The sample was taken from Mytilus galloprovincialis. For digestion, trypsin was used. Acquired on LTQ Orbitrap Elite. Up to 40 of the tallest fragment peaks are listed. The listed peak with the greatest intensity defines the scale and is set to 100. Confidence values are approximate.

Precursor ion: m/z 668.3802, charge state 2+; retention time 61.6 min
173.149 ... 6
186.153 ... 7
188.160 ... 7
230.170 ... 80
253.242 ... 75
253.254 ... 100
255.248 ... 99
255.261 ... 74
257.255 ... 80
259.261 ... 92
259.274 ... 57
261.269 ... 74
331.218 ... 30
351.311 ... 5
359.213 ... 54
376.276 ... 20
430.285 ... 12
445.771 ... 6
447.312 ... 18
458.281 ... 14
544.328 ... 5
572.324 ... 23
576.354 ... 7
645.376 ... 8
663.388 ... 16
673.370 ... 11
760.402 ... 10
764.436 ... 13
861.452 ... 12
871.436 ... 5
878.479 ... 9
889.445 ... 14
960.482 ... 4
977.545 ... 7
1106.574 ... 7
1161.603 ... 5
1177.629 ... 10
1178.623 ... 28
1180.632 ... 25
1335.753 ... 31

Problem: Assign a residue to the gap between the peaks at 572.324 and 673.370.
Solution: The spacing comes out at 101.046. That corresponds to threonine (T), residue mass 101.048.

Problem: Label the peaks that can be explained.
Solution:
376.276  y1 +K(tmt)
447.312  y2 +A
576.354  y3 +E
663.388  y4 +S
764.436  y5 +T
878.479  y6 +N
977.545  y7 +V
359.213  b1 +(tmt)-E
458.281  b2 +V
572.324  b3 +N
673.370  b4 +T
760.402  b5 +S
889.445  b6 +E
960.482  b7 +A
645.376  y4-18
861.452  y6-17
871.436  b6-18
331.218  a1
430.285  a2
544.328  a3
1335.753  prec
230.170  whole tag

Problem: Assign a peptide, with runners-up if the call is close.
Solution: (tmt)-EVNTSEAK(tmt), probability 0.99

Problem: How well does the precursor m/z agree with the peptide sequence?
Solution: +0.8 ppm, based on a calculated m/z of 668.3796.